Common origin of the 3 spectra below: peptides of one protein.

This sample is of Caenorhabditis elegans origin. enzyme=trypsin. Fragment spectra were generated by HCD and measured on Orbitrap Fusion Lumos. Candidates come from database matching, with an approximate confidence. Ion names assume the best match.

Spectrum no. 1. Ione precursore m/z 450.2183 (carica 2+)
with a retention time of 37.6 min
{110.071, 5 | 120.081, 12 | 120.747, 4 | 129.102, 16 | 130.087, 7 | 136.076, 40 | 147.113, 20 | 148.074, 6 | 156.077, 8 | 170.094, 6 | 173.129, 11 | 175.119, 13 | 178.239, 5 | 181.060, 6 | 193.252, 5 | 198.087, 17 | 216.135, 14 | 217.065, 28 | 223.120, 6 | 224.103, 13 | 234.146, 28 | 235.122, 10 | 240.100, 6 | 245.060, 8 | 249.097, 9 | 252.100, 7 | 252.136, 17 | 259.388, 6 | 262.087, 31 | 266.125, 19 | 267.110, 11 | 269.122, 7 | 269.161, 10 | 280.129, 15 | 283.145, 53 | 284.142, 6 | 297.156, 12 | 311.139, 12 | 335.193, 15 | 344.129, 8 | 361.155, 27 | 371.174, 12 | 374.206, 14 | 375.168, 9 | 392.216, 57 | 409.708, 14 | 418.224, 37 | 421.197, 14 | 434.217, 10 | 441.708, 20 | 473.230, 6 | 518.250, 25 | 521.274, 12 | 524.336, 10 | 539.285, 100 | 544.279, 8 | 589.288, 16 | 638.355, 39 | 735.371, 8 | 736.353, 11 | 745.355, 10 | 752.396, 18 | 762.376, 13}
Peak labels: y1 +K 147.113, y2 +S 234.146, y3 +T 335.193, y4 +G 392.216, y5 +F 539.285, y6 +V 638.355, y7 +N 752.396, b2 +M[Oxidation]N 262.087, b3 +V 361.155, y1-H2O 129.102, y1-NH3 130.087, y2-H2O 216.135, y4-H2O 374.206, y5-H2O 521.274, y7-NH3 735.371, b2-CH4SO 198.087, b2-NH3 245.060, b3-CH4SO 297.156, b3-NH3 344.129, p-NH3^2 441.708, Imm-F 120.081
Interpretation: M[Oxidation]NVFGTSK
Reliability: 0.99

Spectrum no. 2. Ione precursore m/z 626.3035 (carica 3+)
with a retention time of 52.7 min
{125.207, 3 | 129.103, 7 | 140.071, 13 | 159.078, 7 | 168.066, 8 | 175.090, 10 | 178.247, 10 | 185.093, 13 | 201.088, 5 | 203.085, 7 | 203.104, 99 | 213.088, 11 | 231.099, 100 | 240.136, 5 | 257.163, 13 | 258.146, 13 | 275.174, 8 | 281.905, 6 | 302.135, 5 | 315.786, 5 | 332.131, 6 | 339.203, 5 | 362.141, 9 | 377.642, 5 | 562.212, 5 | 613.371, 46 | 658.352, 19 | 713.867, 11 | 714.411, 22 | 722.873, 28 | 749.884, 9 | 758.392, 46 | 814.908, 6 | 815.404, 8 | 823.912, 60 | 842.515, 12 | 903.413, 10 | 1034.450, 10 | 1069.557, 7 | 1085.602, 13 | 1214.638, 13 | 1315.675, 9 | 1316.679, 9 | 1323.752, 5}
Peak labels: y2 +QK 275.174, y5 +PLQ 613.371, y7 +KT 842.515, y9 +NE 1085.602, y10 +E 1214.638, y11^2 +T 658.352, y12^2 +E 722.873, y13^2 +A 758.392, y14^2 +M 823.912, b2 +TE 231.099, b3 +M 362.141, y1-H2O 129.103, y2-H2O 257.163, y2-NH3 258.146, y12-H2O^2 713.867, y13-NH3^2 749.884, y14-H2O^2 814.908, y14-NH3^2 815.404, b2-H2O 213.088, a2 203.104, internal-MA-CO 175.090, internal-AE 201.088, internal-MA 203.085, internal-AET 302.135, internal-EMA 332.131, internal-PLQ 339.203
Interpretation: TEMAETENEKTPLQQK
Reliability: 0.99

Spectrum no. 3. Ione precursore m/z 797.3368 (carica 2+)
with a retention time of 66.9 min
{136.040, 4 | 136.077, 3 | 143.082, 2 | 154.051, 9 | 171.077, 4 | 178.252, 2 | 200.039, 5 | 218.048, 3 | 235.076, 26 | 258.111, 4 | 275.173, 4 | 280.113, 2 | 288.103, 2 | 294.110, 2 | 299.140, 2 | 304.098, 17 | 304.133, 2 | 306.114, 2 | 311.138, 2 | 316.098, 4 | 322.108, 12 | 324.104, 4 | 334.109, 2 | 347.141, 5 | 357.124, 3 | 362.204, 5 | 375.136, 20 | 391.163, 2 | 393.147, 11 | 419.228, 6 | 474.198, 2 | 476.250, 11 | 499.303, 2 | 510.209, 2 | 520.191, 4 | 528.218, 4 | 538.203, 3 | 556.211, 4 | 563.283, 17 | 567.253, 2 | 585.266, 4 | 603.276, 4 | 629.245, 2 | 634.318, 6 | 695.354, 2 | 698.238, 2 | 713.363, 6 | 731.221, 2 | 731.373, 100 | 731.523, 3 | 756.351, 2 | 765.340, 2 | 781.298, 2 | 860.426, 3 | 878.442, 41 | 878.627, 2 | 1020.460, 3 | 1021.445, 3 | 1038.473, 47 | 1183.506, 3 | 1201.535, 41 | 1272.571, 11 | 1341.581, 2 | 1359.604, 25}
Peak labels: y3 +GAK 275.173, y4 +S 362.204, y5 +G 419.228, y6 +G 476.250, y7 +S 563.283, y8 +A 634.318, y9 +P 731.373, y10 +F 878.442, y11 +C[Carbamidomethyl] 1038.473, y12 +Y 1201.535, y13 +A 1272.571, y14 +S 1359.604, b2 +SM[Oxidation] 235.076, b3 +S 322.108, b4 +A 393.147, b5 +Y 556.211, y9-H2O 713.363, y10-H2O 860.426, y11-H2O 1020.460, y11-NH3 1021.445, b2-CH4SO 171.077, b3-CH4SO 258.111, b3-H2O 304.098, b4-H2O 375.136, b5-H2O 538.203, b6-H2O 698.238, a3 294.110, a5 528.218, p-CH4SO^2 765.340, internal-M[Oxidation]SA-H2O 288.103, internal-M[Oxidation]SA 306.114, internal-YC[Carbamidomethyl] 324.104, Imm-Y 136.077
Interpretation: SM[Oxidation]SAYC[Carbamidomethyl]FPASGGSGAK
Reliability: 0.99

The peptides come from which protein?
Calcium-transporting ATPase (sca-1, G5EEK8).

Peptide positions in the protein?
TEMAETENEKTPLQQK (239-254), MNVFGTSK (456-463), SMSAYCFPASGGSGAK (497-512).

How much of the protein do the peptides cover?
The coverage comes to 40 of 1059 residues, or 4%.